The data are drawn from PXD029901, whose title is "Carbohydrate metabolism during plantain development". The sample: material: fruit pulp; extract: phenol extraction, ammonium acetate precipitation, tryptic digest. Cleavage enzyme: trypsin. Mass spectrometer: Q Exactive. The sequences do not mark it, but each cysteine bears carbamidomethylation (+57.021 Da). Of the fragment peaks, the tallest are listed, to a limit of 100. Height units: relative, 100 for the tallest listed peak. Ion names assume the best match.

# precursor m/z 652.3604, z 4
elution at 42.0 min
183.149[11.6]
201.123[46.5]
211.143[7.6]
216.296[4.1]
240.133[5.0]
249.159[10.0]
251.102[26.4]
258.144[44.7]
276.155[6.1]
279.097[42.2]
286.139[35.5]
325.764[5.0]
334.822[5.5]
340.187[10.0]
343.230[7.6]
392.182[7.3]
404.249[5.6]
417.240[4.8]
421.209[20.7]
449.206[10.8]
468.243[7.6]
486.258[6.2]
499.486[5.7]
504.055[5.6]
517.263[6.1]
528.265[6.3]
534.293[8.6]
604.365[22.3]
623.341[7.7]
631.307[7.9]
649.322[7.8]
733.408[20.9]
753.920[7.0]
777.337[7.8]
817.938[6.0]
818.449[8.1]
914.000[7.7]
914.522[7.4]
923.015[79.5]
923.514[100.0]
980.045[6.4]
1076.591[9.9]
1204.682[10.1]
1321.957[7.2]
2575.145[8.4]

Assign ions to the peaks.
276.155  y2 +EK
404.249  y3 +K
604.365  y5 +SL
733.408  y6 +E
1076.591  y9 +ETI
1204.682  y10 +K
817.938  y14++
923.015  y16++ +PL
201.123  b2 +SL
258.144  b3 +G
486.258  b5 +LD
649.322  b6 +Y
914.000  y16-H2O++
240.133  b3-H2O
468.243  b5-H2O
631.307  b6-H2O
183.149  internal-IP-CO
211.143  internal-IP
251.102  internal-DY-CO
279.097  internal-DY
286.139  internal-GLD
340.187  internal-PLE
392.182  internal-LDY
449.206  internal-GLDY
528.265  internal-PLETS
923.514  y16++ iso1

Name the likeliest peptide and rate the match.
SLGLDYIPLETSIKETIESLKEK - 99%

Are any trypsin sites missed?
Number missed: 2, directly after K14 and K21.

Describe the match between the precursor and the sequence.
The mass error is +0.9 ppm, as the calculated m/z is 652.3598.

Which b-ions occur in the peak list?
b2, b3, b5 and b6.

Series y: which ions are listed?
y2, y3, y5, y6, y9, y10, y14 and y16.